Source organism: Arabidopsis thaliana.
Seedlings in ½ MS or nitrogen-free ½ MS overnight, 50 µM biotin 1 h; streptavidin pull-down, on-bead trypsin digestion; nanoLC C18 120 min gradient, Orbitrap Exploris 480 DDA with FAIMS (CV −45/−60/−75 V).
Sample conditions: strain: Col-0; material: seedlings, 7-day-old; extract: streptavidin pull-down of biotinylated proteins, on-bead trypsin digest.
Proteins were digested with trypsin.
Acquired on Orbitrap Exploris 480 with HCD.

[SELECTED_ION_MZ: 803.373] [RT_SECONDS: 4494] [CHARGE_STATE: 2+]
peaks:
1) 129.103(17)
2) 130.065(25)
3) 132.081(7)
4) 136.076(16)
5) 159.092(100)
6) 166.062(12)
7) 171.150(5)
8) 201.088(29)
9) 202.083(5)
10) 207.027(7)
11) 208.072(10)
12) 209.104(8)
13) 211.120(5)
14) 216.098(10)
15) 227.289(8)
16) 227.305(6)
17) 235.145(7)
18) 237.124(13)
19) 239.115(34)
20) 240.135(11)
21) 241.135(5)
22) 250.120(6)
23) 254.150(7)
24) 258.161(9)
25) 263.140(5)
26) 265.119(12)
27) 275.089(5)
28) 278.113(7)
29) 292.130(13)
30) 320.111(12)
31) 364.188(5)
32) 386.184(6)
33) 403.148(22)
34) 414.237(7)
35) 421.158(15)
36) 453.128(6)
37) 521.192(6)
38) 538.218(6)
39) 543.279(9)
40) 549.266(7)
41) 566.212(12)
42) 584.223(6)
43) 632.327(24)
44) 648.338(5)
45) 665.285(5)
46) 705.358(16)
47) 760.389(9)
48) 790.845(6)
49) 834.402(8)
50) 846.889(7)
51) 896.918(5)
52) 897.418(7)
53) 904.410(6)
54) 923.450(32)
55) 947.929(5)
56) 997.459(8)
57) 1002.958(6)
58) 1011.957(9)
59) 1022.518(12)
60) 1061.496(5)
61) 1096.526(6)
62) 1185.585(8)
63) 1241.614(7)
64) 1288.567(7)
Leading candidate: C(mmts)GLTYVYQKEGVEA (high)
Mods: methylthio (MMTS) blocking on C1; Molecular formula: C70H108N16O23S2; Monoisotopic mass: 1604.7215 Da; Matched intensity: 33%; Bond coverage: 8 of 13; Source protein: Ubiquitin-ribosomal protein eS31x fusion protein (RPS27AC, P59233); Protein positions: 144-157; Species: Arabidopsis thaliana; Observed mass: 1604.731 Da
Interpreted peaks:
136.076  Y immonium
201.088  y_2-H2O
207.027  b_2
320.111  b_3
364.188  int TYV
403.148  b_4-H2O
414.237  int KEGV
421.158  b_4
549.266  int YQKE
566.212  b_5-H2O
584.223  b_5
632.327  y_6
665.285  b_6-H2O
760.389  y_7
923.450  y_8
1022.518  y_9
1185.585  y_10
1288.567  b_11